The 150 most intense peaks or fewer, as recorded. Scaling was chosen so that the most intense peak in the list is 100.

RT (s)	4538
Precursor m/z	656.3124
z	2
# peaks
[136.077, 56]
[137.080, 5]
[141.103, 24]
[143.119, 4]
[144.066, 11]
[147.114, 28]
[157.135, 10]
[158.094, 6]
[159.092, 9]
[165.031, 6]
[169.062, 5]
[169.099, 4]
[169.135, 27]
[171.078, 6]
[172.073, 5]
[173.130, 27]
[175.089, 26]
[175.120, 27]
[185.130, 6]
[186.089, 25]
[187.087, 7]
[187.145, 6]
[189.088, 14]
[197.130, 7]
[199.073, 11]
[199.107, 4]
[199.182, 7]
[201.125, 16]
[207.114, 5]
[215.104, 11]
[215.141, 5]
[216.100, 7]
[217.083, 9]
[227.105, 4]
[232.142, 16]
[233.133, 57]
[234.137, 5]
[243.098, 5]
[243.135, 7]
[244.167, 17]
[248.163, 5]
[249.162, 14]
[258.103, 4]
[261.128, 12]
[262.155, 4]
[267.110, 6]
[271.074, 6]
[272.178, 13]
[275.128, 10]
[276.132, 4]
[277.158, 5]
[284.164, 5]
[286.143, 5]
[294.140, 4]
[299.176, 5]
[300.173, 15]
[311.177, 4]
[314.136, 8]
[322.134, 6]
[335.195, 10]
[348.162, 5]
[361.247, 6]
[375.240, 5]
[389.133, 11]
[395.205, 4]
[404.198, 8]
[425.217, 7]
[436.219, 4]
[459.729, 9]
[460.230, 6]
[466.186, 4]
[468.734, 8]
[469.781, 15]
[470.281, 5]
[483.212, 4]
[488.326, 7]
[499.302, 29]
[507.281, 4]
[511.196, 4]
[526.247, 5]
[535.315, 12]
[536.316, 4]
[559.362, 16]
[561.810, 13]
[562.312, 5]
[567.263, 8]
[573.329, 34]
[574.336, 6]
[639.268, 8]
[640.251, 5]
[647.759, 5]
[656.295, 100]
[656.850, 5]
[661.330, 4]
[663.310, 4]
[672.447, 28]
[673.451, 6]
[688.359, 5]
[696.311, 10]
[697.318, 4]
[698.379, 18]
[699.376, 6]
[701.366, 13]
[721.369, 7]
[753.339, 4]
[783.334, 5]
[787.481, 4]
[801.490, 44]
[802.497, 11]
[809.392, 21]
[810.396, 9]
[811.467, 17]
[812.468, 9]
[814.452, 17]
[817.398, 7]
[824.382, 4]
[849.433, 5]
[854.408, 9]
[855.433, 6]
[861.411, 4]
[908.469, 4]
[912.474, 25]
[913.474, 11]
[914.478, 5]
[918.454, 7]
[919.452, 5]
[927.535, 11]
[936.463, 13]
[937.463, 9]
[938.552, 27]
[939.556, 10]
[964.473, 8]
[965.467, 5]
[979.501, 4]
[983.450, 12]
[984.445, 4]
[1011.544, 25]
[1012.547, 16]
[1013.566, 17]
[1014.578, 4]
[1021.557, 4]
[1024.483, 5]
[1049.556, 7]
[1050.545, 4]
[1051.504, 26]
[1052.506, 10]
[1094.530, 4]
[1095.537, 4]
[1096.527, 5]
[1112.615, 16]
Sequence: M[+15.9949]ISFEDPDTIK
Confidence in the match: 0.99
Competing matches: none in contention
Modifications: oxidation on M1 | Chemical formula: C57H90N12O21S | Monoisotopic mass: 1310.6064 Da | Error: +2.9 ppm | Intensity explained: 13% | Protein: Aminopeptidase (101743240, I3VR81) | Organism: Bombyx mori | Order not shown by the fragments: M1-I2, P7-D8, T9-I10
Identified fragments: [(233.133, "a2"), (573.329, "y5"), (147.114, "y1"), (1051.504, "y9"), (261.128, "b2"), (1052.506, "y9+i"), (964.473, "y8"), (817.398, "y7"), (197.130, "b2-CH4SO"), (574.336, "y5+i"), (361.247, "y3"), (284.164, "b3-CH4SO"), (688.359, "y6"), (348.162, "b3"), (234.137, "a2+i")]

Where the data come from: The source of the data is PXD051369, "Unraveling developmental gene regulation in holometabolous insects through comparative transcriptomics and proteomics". Source organism: Bombyx mori. Sample conditions: material: whole animal; time: egg, freshly laid (white); stage: egg. Protease for the digest: trypsin. Fragment spectra were generated by HCD and measured on Orbitrap Exploris 480.